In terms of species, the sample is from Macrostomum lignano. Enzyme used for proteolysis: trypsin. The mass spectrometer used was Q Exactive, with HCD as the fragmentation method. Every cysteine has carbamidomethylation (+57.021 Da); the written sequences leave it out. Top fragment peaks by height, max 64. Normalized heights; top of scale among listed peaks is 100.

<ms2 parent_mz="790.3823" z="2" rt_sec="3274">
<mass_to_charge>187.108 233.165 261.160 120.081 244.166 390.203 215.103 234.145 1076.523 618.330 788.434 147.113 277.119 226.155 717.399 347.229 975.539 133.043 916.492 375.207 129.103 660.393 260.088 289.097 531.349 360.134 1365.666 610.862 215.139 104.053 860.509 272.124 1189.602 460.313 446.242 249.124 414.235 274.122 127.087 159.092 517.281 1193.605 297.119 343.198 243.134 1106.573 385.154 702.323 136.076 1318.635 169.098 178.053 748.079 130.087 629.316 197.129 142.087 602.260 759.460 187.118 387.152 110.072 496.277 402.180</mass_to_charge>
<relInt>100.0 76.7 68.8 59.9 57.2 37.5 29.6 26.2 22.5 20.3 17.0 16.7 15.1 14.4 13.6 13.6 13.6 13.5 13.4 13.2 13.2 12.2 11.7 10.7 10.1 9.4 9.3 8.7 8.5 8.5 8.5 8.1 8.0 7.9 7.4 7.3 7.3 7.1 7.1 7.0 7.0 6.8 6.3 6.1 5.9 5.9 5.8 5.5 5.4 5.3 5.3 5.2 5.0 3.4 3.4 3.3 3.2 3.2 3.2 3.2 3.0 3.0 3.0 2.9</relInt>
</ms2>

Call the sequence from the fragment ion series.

Neutral precursor mass: 1578.750 Da, from m/z 790.3823 at charge 2+.

The y series is read from the C-terminus and starts from water plus a proton (19.018):
y1 147.113: +128.095 = K
y2 234.145: +87.032 = S
y3 347.229: +113.084 = L/I
y4 460.313: +113.084 = L/I
y5 531.349: +71.036 = A
y6 660.393: +129.044 = E
y7 759.460: +99.067 = V
y8 860.509: +101.049 = T
y9 975.539: +115.030 = D
y10 1106.573: +131.034 = M
y11 1193.605: +87.032 = S
y13 1365.666: +172.061 = tentatively D + G, order unknown
Gap between the last y ion and the whole peptide (MH+): 214.09 = tentatively D + V, order unknown

The b ladder begins at 1.007 (a proton) and is read from the N-terminus:
b2 215.103: +214.096 = tentatively D + V, order unknown
b3 272.124: +57.021 = G
b4 387.152: +115.028 = D

The steps fix [gap 214.096]GDSMDTVEALLSK, where a mass stands for residues that they leave open. I and L are not distinguished.

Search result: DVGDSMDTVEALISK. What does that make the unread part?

The gap of 214.096 is DV, calculated 214.095.
Calculated mass 1578.745 Da; observed 1578.750 Da.

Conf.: very high
Matched peaks: y1+ 147.113 | y2+ 234.145 | y3+ 347.229 | y4+ 460.313 | y5+ 531.349 | y6+ 660.393 | y7+ 759.460 | y8+ 860.509 | y9+ 975.539 | y10+ 1106.573 | y11+ 1193.605 | y13+ 1365.666 | b2+ 215.103 | b3+ 272.124 | b4+ 387.152 | y1-H2O+ 129.103 | y1-NH3+ 130.087 | a2+ 187.108 | internal GDS 260.088 | M immonium 104.053
Likely also present: LFELCQAVTAAMPK [z=2] - y2+ 244.166 | b2+ 261.160 | y3+ 375.207 | b3+ 390.203 | y4+ 446.242 | y5+ 517.281 | y6+ 618.330 | y7+ 717.399 | y8+ 788.434 | y9+ 916.492 | y10+ 1076.523 | y11+ 1189.602